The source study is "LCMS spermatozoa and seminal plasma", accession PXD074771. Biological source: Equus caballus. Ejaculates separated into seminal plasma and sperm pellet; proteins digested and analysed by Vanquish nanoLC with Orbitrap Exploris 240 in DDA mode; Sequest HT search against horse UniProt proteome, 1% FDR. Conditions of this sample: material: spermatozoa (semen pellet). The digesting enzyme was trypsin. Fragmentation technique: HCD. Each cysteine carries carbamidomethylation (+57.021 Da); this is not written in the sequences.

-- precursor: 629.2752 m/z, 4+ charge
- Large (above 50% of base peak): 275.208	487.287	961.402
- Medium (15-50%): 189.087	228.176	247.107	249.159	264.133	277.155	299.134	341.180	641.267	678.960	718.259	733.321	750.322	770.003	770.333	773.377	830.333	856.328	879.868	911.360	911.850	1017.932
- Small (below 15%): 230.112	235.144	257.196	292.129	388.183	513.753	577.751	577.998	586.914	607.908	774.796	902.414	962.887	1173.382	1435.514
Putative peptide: STQYLYVCHYCHEGNDPDKK [almost certain, 99%]
Chemical formula: C108H156N30O36S2; Explained intensity: 70%; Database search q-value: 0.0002; Measured neutral mass: 2513.072 Da
Peak assignments: 189.09 = b2, 230.11 = internal TQ, 235.14 = y4-H2O++, 249.16 = internal YL-CO, 257.20 = y2-H2O, 264.13 = internal QY-CO, 275.21 = y2, 277.16 = internal YL, 292.13 = internal QY, 299.13 = b3-H2O, 341.18 = internal PDK, 487.29 = y4, 586.91 = y14+++, 641.27 = y15+++, 678.96 = y16+++, 733.32 = y17+++, 750.32 = y12++, 773.38 = y7, 830.33 = y13++, 879.87 = y14++, 902.41 = y8, 961.40 = y15++, 1017.93 = y16++